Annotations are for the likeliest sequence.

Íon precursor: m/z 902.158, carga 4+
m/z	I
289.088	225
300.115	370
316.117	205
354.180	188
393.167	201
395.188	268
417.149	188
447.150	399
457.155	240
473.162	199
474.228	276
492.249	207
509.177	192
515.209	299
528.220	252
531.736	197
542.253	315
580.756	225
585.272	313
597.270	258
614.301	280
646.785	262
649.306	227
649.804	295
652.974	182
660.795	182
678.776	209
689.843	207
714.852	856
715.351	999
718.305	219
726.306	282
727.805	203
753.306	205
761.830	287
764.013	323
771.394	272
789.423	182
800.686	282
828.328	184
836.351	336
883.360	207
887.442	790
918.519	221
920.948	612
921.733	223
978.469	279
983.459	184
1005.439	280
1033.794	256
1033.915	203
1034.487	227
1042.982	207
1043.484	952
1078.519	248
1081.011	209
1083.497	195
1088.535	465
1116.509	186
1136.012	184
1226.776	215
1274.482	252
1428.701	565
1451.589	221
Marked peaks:
y(8): 887.442
y(13): 1428.701
y(13) 2+: 714.852
y(14) 2+: 771.394
y(17) 2+: 920.948
y(17) 3+: 614.301
y(18) 2+: 978.469
y(19) 2+: 1042.982
b(4): 492.249
b(8): 1005.439
b(9) 2+: 531.736
b(16) 2+: 883.360
int EDPD: 457.155
int PSTQQ: 542.253
y(13) 2+ 13C: 715.351
Candidate sequences: {"DFTKPQQC(cam)GAGEMAEDPDSIPSTQQPHAAHNQL": "fairly high, 90%"}
Molecular formula: C150H229N45O55S2
Calculated mass: 3604.5947 Da
Share of listed intensity explained: 33%
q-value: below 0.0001
Order not fixed by the main ion series: D1-K4, P5-C8, A10-A14, P17-S19, P21-Q25, P26-L33

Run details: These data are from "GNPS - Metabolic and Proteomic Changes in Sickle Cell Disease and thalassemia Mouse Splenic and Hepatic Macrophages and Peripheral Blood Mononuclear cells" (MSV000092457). This sample is of Mus musculus origin. The study asks how macrophage metabolism and proteome are reprogrammed in two mouse models of beta-globin disorders: Berkeley sickle cell mice (Berk-ss) and beta-thalassemia mice (Hbbth3/+). Both are compared with background C57BL6/J mice. Spleen macrophages, liver macrophages and peripheral blood mononuclear cells were profiled by metabolomics and proteomics. Sample details: material: spleen macrophages; health: beta-thalassemia; genotype: Hbbth3/+ (heterozygous beta1/beta2 globin deletion). The digestion used trypsin. Source instrument: timsTOF Pro 2.